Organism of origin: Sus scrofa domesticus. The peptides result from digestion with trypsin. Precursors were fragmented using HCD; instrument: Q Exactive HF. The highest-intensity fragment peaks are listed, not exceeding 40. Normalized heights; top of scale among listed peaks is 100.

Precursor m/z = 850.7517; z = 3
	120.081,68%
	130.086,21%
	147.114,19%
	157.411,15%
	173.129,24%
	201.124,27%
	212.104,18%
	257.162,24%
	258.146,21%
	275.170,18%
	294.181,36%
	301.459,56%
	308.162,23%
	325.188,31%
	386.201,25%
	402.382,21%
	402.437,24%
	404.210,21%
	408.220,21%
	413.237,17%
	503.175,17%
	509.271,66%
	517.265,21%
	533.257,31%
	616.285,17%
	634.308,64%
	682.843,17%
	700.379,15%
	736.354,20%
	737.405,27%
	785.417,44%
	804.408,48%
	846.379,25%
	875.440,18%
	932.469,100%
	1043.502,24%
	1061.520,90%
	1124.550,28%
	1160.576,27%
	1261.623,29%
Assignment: NPLTTPLSGC(+57.02)TFTVEGAGLTEEQK
Posterior probability: 0.99
Chemical formula: C109H176N28O40S
Calculated monoisotopic mass: 2549.2319 Da
Precursor error: +0.5 ppm
Intensity explained: 75%
From protein: Protein-glutamine gamma-glutamyltransferase 2 (TGM2, A0A0B8RZZ6)
Location: 611-634
Identified fragments: 147.11 -> y1, 275.17 -> y2, 404.21 -> y3, 533.26 -> y4, 634.31 -> y5, 804.41 -> y7, 875.44 -> y8, 932.47 -> y9, 1061.52 -> y10, 1160.58 -> y11, 1261.62 -> y12, 212.10 -> b2, 325.19 -> b3, 737.41 -> b7, 130.09 -> y1-NH3, 257.16 -> y2-H2O, 258.15 -> y2-NH3, 386.20 -> y3-H2O, 616.29 -> y5-H2O, 1043.50 -> y10-H2O, 308.16 -> b3-NH3, 408.22 -> b4-H2O, 509.27 -> b5-H2O, 1124.55 -> b11-H2O, 173.13 -> int. LS-CO, 201.12 -> int. LS, 413.24 -> int. PLTT, 120.08 -> Imm-F